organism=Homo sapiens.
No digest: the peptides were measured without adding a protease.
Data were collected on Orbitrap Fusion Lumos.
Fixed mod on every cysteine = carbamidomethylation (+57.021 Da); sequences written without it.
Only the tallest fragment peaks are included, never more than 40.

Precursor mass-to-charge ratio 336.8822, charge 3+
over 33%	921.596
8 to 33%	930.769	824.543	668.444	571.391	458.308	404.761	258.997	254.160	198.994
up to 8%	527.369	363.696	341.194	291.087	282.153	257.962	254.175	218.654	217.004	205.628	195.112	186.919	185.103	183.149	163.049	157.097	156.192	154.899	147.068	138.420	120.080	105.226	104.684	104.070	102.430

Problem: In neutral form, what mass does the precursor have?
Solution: Taking the proton mass 1.00728 off the m/z and then multiplying by 3 gives 1007.625 Da.

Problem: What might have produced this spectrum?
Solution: SPRPLGRLL
Conf.: 95%

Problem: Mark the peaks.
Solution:
y4: 458.308
y5: 571.391
y6: 668.444
y7: 824.543
y8: 921.596
b3: 341.194
a2: 157.097
int(PR): 254.160